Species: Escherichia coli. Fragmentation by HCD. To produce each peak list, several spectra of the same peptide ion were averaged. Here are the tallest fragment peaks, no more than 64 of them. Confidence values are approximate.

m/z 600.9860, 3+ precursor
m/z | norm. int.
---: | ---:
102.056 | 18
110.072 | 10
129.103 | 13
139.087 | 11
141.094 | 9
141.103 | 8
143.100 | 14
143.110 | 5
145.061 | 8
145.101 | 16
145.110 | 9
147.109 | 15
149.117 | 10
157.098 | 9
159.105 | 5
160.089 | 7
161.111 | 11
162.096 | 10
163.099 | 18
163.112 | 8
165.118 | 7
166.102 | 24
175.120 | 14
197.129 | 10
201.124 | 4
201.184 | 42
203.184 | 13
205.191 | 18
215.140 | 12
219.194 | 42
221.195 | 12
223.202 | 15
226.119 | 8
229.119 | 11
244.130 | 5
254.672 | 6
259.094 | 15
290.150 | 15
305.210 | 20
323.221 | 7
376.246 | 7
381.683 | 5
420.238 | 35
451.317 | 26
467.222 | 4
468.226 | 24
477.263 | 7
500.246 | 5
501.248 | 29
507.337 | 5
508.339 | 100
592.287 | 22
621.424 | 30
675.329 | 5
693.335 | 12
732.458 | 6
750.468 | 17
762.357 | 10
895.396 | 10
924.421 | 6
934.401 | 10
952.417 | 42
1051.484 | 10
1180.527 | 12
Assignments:
508.34  y2
952.42  b7
420.24  b1
621.42  y3
451.32  y1
592.29  b3
305.21  intact tag
102.06  E immonium
750.47  y4
693.34  b4
1180.53  b9
934.40  b7-H2O
895.40  b6
762.36  b5-H2O
1051.48  b8
477.26  b2
254.67  y2^2
924.42  a7
732.46  y4-H2O
675.33  b4-H2O
ID: [+304.2054]-N[+0.9840]GDTSN[+0.9840]GVELGK[+304.2054]
Posterior probability: 0.99
Modifications: an iTRAQ 8-plex tag on the N-terminus, deamidation on N1, deamidation on N6 and an iTRAQ 8-plex tag on K12; Share of listed intensity explained: 42%; Backbone bonds with an ion: 10 of 11; Protein match: ATP-dependent Clp protease ATP-binding subunit ClpX (clpX, P0A6H1); Position in protein: 101-112